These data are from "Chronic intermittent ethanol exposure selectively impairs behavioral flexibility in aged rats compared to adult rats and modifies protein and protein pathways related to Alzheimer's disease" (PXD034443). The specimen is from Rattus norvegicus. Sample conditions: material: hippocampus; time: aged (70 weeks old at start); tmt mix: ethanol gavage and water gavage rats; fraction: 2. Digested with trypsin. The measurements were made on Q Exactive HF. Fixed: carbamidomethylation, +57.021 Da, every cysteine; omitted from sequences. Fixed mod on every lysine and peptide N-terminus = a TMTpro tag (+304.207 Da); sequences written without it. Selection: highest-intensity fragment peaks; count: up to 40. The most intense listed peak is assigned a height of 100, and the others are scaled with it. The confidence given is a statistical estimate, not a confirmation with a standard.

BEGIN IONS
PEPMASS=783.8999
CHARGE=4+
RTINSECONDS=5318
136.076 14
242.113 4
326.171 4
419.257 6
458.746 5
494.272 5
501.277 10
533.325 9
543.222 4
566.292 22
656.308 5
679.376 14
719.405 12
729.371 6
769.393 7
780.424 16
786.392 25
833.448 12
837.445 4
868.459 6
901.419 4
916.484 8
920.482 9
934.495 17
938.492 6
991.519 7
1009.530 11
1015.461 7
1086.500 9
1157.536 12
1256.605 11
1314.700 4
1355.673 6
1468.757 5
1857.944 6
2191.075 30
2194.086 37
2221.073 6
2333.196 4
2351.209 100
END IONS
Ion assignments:
501.277 y4
729.371 y6 +PM
786.392 y7 +G
901.419 y8 +D
1015.461 y9 +N
1086.500 y10 +A
1157.536 y11 +A
1256.605 y12 +V
1355.673 y13 +V
1468.757 y14 +L
419.257 b1 +N
566.292 b2 +M(+15.99)
679.376 b3 +I
780.424 b4 +T
837.445 b5 +G
938.492 b6 +T
1009.530 b7 +A
920.482 b6-H2O
991.519 b7-H2O
326.171 int. PLD
543.222 int. PLDGC
656.308 int. PLDGCI
Match: NM(+15.99)ITGTAPLDGCILVVAANDGPMPQTR
How sure: 99%
Alternatives: none close
Modifications: oxidation on M2
Calculated monoisotopic mass: 3131.5738 Da
Share of listed intensity explained: 42%
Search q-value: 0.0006